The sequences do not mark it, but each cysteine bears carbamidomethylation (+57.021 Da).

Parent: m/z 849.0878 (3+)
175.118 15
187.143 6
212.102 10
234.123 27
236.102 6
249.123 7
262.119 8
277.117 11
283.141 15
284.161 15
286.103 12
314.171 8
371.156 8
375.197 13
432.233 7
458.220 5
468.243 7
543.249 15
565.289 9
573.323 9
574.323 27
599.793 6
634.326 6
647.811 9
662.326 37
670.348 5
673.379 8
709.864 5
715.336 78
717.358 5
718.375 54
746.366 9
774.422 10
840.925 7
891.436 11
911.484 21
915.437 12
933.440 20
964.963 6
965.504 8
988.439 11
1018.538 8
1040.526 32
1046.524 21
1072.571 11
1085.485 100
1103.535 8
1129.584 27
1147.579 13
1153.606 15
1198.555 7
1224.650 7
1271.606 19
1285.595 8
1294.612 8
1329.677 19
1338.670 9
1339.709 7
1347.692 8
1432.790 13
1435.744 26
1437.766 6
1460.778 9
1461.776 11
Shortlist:
1. RYDVGAPSSITISLPGTDPQDAER	90%
Calculated mass: 2544.2456 Da
Cleavages seen: 11 of 23
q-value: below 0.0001
Protein: Transmembrane protein 115 (TMEM115, Q12893)
Protein positions: 259-282
Species: Homo sapiens
Neutral mass: 2544.242 Da
Order taken from the database: R1-A6, P7-S9, G16-D18, P19-D21, A22-E23
Fragment assignments:
1085.49  y10
715.34  y6
662.33  b6
1046.52  b10
933.44  b9
1329.68  b13-H2O
543.25  y10++
175.12  y1
1147.58  b11
375.20  y3
915.44  b9-H2O
1461.78  b14 iso1
988.44  y9
1460.78  b14
565.29  b11-H2O++
1285.60  y12
1018.54  a10
371.16  int. PGTD
1347.69  b13
1198.56  y11
599.79  y11++
458.22  b9-H2O++

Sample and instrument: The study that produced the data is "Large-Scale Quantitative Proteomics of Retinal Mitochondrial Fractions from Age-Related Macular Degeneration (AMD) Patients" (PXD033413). Origin (species): Homo sapiens. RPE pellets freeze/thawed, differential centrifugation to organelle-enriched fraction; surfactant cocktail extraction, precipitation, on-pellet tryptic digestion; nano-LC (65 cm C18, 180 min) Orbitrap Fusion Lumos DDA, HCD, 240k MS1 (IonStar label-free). Experimental condition: material: retinal pigment epithelium, organelle-enriched fraction; clinical group: early AMD (Minnesota Grading System stage 2). The digesting enzyme was trypsin. MS/MS acquired on Orbitrap Fusion Lumos.